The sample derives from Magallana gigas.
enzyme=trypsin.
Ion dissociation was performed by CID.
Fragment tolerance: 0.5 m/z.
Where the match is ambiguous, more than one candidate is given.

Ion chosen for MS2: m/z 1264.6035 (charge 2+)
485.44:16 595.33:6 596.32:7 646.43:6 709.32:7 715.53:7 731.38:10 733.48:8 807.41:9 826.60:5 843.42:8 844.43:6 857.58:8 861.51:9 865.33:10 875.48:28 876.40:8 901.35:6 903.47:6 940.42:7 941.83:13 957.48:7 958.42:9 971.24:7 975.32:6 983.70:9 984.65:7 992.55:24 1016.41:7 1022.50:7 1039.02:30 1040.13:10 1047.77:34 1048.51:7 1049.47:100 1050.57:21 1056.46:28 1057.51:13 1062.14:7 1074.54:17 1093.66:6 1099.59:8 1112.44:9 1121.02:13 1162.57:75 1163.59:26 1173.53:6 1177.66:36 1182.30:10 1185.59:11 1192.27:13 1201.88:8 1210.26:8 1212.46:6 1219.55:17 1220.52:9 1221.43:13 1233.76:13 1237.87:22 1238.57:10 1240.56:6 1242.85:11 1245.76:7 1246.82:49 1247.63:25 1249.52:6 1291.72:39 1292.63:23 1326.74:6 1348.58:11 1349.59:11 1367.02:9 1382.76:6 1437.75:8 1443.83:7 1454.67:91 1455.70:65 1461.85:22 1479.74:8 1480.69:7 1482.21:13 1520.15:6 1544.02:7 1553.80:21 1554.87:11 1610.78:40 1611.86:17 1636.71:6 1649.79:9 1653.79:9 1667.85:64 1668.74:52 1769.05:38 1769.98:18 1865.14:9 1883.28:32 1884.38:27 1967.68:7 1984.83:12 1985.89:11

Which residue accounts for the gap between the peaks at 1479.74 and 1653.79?
They sit 174.05 apart, and that matches cysteine (C) with propionamide (residue mass 174.05).

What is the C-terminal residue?
Lysine, written K.

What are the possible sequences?
SSLEQTNTGGVYEIC(+71.04)C(+57.02)TEKPLK
Certainty: 90%

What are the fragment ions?
y(4) 485.44
y(5)-H2O 596.32
b(6) 646.43
y(6) 715.53
b(8)-H2O 843.42
y(7)-H2O 857.58
b(8) 861.51
y(7) 875.48
y(7) isotope 876.40
b(9)-NH3 901.35
b(10)-H2O 957.48
b(10)-NH3 958.42
b(10) 975.32
y(17)++ 992.55
y(18)-H2O++ 1047.77
y(8) 1049.47
y(8) isotope 1050.57
b(11)-H2O or y(18)++ 1056.46
b(11) 1074.54
y(19)++ 1121.02
y(9) 1162.57
y(9) isotope 1163.59
y(20)++ 1177.66
b(12)-H2O 1219.55
y(21)++ 1221.43
y(10) 1291.72
y(10) isotope 1292.63
b(13)-H2O 1348.58
b(13)-NH3 1349.59
y(11)-NH3 1437.75
y(11) 1454.67
y(11) isotope 1455.70
b(14)-H2O 1461.85
b(14) 1479.74
b(14) isotope 1480.69
y(12) 1553.80
y(12) isotope 1554.87
y(13) 1610.78
y(13) isotope 1611.86
b(15)-NH3 1636.71
y(14)-H2O 1649.79
b(15) 1653.79
y(14) 1667.85
y(14) isotope 1668.74
y(15) 1769.05
y(15) isotope 1769.98
y(16) 1883.28
y(16) isotope 1884.38

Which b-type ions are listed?
b6, b8, b10, b11, b14 and b15.